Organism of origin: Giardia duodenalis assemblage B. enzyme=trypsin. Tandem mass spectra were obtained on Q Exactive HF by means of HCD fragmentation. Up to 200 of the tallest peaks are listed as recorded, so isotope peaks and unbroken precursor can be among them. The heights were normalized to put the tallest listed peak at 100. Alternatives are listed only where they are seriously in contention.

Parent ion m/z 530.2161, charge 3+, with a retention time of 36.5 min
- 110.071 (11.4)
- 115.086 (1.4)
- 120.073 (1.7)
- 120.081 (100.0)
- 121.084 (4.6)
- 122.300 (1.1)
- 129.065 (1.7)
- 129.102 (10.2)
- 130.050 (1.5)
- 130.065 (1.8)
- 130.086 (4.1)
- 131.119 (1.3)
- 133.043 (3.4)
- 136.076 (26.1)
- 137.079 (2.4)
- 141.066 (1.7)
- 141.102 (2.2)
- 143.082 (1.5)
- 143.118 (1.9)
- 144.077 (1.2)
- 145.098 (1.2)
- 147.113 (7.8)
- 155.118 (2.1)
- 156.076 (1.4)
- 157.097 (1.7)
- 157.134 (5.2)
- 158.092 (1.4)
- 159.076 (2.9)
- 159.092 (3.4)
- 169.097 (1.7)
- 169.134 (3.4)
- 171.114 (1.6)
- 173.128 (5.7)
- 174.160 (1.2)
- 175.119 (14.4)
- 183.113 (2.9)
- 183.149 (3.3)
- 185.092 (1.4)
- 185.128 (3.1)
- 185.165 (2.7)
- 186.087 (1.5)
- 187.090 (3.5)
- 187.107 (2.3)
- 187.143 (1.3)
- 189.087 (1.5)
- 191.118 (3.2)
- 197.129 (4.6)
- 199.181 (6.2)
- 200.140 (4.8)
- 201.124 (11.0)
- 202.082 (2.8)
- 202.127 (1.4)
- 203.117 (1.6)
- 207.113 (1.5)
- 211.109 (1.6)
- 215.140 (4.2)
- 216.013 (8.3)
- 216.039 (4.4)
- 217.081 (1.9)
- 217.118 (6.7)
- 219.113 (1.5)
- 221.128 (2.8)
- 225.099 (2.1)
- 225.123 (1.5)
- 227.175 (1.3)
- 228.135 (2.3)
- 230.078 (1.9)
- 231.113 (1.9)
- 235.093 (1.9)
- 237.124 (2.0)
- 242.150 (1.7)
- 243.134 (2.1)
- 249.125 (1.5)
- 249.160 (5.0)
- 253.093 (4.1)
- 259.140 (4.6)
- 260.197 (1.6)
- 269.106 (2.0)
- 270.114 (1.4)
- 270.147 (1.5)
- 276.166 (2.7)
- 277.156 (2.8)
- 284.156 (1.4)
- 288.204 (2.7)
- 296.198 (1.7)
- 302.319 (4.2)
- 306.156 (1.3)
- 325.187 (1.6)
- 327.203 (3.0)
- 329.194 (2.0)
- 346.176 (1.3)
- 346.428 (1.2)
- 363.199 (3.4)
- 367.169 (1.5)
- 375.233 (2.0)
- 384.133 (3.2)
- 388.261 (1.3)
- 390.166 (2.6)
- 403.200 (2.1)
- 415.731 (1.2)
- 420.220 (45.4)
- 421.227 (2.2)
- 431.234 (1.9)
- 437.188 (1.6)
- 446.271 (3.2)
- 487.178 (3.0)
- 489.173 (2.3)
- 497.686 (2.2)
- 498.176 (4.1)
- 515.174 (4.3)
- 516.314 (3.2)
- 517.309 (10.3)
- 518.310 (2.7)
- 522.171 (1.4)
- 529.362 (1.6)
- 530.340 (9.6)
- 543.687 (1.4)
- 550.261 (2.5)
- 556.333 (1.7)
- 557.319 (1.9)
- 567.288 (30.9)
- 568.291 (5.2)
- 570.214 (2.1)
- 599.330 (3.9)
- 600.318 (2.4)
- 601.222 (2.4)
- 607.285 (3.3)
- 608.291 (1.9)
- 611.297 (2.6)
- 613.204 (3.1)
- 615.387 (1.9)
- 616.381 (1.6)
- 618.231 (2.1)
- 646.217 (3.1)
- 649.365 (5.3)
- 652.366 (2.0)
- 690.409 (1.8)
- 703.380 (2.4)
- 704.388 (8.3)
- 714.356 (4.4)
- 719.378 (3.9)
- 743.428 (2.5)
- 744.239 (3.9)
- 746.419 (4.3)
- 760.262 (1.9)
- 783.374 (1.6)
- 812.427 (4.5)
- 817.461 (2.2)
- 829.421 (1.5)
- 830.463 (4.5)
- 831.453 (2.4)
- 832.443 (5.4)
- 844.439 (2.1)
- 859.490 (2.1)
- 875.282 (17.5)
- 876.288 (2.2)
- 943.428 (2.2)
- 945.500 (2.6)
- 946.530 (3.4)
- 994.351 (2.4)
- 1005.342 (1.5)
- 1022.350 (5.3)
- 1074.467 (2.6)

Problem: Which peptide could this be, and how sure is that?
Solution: MMDHMNDFFGSTR, near certain

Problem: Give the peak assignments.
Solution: 110.071 immonium H; 120.081 immonium F; 121.084 immonium F isotope; 158.092 y1-NH3; 175.119 y1; 189.087 ST internal; 202.082 ND-CO internal; 225.099 DH-CO internal; 230.078 ND internal; 235.093 a2; 253.093 DH internal; 259.140 y2-NH3; 269.106 HM internal; 276.166 y2; 363.199 y3; 384.133 MDH internal; 420.220 y4; 421.227 y4 isotope; 487.178 a4; 498.176 DHMN internal; 515.174 b4; 550.261 y5-NH3; 567.288 y5; 568.291 y5 isotope; 646.217 b5; 714.356 y6; 760.262 b6; 875.282 b7; 876.288 b7 isotope; 943.428 y8; 994.351 a8; 1022.350 b8; 1074.467 y9

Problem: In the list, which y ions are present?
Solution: y1, y2, y3, y4, y5, y6, y8 and y9.

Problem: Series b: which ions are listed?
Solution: b4, b5, b6, b7 and b8.

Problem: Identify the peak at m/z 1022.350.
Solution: Assignment for m/z 1022.350: b8, i.e. the first 8 residues (MMDHMNDF), charge 1+.

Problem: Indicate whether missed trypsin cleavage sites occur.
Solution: No, none.